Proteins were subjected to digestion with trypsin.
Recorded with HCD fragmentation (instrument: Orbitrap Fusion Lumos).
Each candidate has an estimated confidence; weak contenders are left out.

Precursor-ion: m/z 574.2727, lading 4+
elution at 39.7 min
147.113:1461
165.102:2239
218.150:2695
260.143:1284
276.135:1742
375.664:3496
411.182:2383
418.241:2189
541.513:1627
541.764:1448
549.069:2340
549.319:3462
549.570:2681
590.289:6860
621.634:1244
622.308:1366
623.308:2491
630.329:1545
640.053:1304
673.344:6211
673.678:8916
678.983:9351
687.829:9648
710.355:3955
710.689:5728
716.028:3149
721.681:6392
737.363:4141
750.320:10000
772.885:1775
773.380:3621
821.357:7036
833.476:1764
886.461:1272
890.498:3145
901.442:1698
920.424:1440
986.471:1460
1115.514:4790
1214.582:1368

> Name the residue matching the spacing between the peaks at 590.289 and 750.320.
The step is 160.031; cysteine (C) with carbamidomethylation has residue mass 160.031 and matches it.

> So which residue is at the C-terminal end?
Lysine [K].

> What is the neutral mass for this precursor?
Applying (m/z − 1.00728) × 4 yields 2293.062 Da.

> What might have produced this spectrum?
MKGDYFRYLAEVAC[+57.0215]GDDRK
Certainty: confident

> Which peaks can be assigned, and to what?
y6	750.320
b11^2	687.829
y17^3	678.983
y7	821.357
y5	590.289
y18^3	721.681
b12^2	737.363
y6^2	375.664
b10^2	623.308
y7^2	411.182
y3	418.241
b13^2	772.885
y18^4	541.513
y1	147.113
y18^4 iso1	541.764
y8	920.424
b2	260.143
y15^3	621.634